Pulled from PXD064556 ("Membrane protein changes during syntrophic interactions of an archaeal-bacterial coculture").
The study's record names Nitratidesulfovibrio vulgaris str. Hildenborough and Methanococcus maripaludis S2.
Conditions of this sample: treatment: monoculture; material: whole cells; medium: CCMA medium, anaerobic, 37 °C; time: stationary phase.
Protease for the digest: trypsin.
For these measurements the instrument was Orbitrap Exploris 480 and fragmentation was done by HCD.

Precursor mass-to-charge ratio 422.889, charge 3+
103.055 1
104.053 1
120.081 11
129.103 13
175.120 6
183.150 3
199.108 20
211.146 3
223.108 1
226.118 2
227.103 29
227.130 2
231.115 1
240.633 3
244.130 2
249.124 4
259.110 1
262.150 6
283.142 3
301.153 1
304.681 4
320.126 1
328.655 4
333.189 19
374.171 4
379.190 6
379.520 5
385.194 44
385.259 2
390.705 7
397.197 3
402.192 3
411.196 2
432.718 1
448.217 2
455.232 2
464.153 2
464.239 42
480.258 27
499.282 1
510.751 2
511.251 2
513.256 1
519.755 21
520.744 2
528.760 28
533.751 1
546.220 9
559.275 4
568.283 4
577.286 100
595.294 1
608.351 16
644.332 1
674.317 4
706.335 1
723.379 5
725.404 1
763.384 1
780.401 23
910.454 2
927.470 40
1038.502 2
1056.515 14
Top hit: IPEFGDKFASR (very high, 99%)
Modified residues: none
Chemical formula: C58H87N15O17
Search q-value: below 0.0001
Protein match: DNA-directed RNA polymerase subunit beta (rpoB1, Q6LXI9)
Protein positions: 357-367
Species: Methanococcus maripaludis
Measured neutral mass: 1265.645 Da
Stretches of unproven order: none
Fragment matches:
103.055 1 none
104.053 1 none
120.081 11 immonium F
129.103 13 none
175.120 6 y1
183.150 3 a2
199.108 20 internal-PE-CO
211.146 3 b2
223.108 1 none
226.118 2 none
227.103 29 internal-PE
227.130 2 none
231.115 1 none
240.633 3 y4++
244.130 2 internal-DK
249.124 4 none
259.110 1 none
262.150 6 y2
283.142 3 none
301.153 1 internal-GDK
304.681 4 y5++
320.126 1 internal-FGD
328.655 4 none
333.189 19 y3
374.171 4 internal-PEF
379.190 6 none
379.520 5 none
385.194 44 b7-H2O++
385.259 2 none
390.705 7 y7++
397.197 3 none
402.192 3 none
411.196 2 none
432.718 1 none
448.217 2 internal-FGDK
455.232 2 y8-H2O++
464.153 2 none
464.239 42 y8++
480.258 27 y4
499.282 1 none
510.751 2 none
511.251 2 none
513.256 1 none
519.755 21 y9-H2O++
520.744 2 none
528.760 28 y9++
533.751 1 none
546.220 9 internal-PEFGD
559.275 4 none
568.283 4 y10-H2O++
577.286 100 y10++
595.294 1 none
608.351 16 y5
644.332 1 none
674.317 4 internal-PEFGDK
706.335 1 none
723.379 5 y6
725.404 1 none
763.384 1 none
780.401 23 y7
910.454 2 none
927.470 40 y8
1038.502 2 y9-H2O
1056.515 14 y9